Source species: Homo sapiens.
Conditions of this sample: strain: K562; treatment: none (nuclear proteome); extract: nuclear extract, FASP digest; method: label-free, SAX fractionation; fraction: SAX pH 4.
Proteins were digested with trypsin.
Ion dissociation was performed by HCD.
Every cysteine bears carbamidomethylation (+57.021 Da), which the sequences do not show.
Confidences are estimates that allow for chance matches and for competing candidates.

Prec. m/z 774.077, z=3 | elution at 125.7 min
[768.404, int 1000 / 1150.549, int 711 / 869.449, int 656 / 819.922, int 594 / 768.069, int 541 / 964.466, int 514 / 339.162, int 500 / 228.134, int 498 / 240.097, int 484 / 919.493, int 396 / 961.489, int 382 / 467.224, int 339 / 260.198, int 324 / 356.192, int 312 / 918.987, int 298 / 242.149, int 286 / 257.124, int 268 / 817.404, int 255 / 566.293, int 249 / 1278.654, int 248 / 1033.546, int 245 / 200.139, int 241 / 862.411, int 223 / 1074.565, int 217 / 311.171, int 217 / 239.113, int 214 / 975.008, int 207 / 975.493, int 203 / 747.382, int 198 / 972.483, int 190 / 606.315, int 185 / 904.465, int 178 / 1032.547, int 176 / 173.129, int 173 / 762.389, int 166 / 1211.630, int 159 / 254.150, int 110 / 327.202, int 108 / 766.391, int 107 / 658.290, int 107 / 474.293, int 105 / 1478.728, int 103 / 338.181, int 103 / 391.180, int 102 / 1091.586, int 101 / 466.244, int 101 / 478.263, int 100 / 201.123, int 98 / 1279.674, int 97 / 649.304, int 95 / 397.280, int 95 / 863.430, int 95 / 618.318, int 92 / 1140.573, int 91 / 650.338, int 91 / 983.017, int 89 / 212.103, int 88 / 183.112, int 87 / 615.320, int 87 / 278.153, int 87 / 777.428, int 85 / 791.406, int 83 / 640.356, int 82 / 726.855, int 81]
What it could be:
1) QQVQVVGLQEHLVN(+0.98)SADDVIK [0.99]
PTMs: deamidation on N14 | Chemical formula: C100H166N28O35 | Matched intensity: 66% | Protein: Kinesin-like protein KIF2C (KIF2C, Q99661) | Location: 427-447 | Protein's organism: Homo sapiens | Neutral mass: 2319.209 Da | Residues the ladder does not order: L8-E10, S15-D17, D18-V19, I20-K21
Fragment ions: 768.404 = p-NH3+++ | 869.449 = y16++ | 819.922 = y15++ | 768.069 = p-H2O+++ | 339.162 = b3-NH3+ | 228.134 = QV internal | 240.097 = b2-NH3+ | 919.493 = y17++ M+1 | 961.489 = y9+ | 467.224 = b4-NH3+ | 260.198 = y2+ | 356.192 = b3+ | 918.987 = y17++ | 242.149 = LQ internal | 257.124 = b2+ | 566.293 = b5-NH3+ | 200.139 = QV-CO internal | 862.411 = y8+ | 1074.565 = y10+ | 239.113 = b2-H2O+ | 747.382 = y7+ | 972.483 = b18-H2O++ | 606.315 = y11++ | 1032.547 = y19++ | 1211.630 = y11+ | 327.202 = VQV internal | 474.293 = y4+ | 338.181 = b3-H2O+ | 1091.586 = b10-H2O+ | 466.244 = b4-H2O+ | 983.017 = y18++ | 615.320 = b11-NH3++ | 791.406 = y14++